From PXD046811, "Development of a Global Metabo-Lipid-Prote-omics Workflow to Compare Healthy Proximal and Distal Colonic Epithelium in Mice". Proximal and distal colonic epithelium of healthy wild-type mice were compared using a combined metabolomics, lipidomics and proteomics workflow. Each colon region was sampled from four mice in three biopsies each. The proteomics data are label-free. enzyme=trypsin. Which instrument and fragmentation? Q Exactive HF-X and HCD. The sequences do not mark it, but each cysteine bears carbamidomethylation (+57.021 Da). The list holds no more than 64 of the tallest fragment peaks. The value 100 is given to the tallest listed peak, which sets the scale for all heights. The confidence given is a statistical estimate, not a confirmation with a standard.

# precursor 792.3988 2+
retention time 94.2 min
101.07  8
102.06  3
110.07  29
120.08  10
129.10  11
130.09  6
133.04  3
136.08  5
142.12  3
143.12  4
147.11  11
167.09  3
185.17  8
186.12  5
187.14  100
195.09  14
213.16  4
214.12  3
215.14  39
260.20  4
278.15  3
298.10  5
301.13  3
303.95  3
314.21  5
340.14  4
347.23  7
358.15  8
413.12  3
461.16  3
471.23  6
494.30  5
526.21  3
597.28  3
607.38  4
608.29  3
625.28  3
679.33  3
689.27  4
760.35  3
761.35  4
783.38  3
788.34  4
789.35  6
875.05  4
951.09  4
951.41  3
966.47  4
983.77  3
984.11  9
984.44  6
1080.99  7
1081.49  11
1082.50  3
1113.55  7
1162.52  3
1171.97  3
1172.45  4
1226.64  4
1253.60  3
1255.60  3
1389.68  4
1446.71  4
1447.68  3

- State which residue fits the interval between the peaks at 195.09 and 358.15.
  Gap: 163.06 | Match: tyrosine (Y) | Residue mass: 163.06

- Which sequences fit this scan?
  - HGYIFSSLAGCLMK - fairly high, 90%

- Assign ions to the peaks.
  {"immonium H": 110.07, "b2": 195.09, "y1-H2O": 129.10, "y1": 147.11, "immonium F": 120.08, "b3": 358.15, "y10": 1113.55, "y1-NH3": 130.09, "b4": 471.23, "immonium Y": 136.08, "b3-H2O": 340.14, "y9": 966.47, "y11": 1226.64, "y13": 1446.71, "p-H2O(2+)": 783.38, "y5": 608.29, "immonium C(cam)": 133.04, "b11(2+)": 597.28, "y2": 278.15, "y6": 679.33, "a2": 167.09}

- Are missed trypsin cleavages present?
  No missed cleavages.